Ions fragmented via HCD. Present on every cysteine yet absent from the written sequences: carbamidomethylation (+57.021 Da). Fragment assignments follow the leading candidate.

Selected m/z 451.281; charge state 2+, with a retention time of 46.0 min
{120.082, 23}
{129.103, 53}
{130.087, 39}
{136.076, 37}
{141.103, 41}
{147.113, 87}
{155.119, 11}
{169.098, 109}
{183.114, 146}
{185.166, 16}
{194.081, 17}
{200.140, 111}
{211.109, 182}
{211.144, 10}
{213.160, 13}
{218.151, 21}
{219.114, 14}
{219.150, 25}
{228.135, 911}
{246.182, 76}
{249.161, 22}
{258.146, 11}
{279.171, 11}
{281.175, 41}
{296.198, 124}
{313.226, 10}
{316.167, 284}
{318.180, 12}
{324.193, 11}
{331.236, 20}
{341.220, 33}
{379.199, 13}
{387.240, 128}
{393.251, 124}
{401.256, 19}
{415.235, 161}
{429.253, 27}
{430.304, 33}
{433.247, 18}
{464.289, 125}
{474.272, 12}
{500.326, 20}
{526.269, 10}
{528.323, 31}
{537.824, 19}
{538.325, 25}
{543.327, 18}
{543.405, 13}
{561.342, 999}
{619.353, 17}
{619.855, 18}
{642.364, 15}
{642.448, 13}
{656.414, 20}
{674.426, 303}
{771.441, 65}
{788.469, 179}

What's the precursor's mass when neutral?
From (m/z − 1.00728) × 2 we get 900.547 Da.

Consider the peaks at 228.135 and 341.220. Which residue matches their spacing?
They sit 113.085 apart, and that matches leucine or isoleucine (L/I) (residue mass 113.084).

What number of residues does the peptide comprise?
8 amino acid residues.

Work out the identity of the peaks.
| m/z | ion |
|---|---|
| 120.082 | imm F |
| 129.103 | y1-H2O |
| 130.087 | y1-NH3 |
| 141.103 | internal PA-CO |
| 147.113 | y1 |
| 169.098 | internal PA |
| 200.140 | a2 |
| 211.109 | b2-NH3 |
| 211.144 | internal IP |
| 219.114 | internal AF |
| 228.135 | b2 |
| 246.182 | y2 |
| 281.175 | y5^2+ |
| 313.226 | a3 |
| 316.167 | internal PAF |
| 318.180 | internal AFV |
| 324.193 | b3-NH3 |
| 341.220 | b3 |
| 393.251 | y3 |
| 415.235 | internal PAFV |
| 429.253 | internal IPAF |
| 464.289 | y4 |
| 561.342 | y5 |
| 674.426 | y6 |
| 771.441 | y7-NH3 |
| 788.469 | y7 |

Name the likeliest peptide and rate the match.
#1 LNIPAFVK [very strong]

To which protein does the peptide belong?
Cytoplasmic protein NCK2 (NCK2, O43639), residues 112 to 119.

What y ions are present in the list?
y1, y2, y3, y4, y5, y6 and y7.

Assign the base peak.
Ion y5 is the peak at m/z 561.342: the last 5 residues (PAFVK), charge 1+.

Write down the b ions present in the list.
b2 and b3.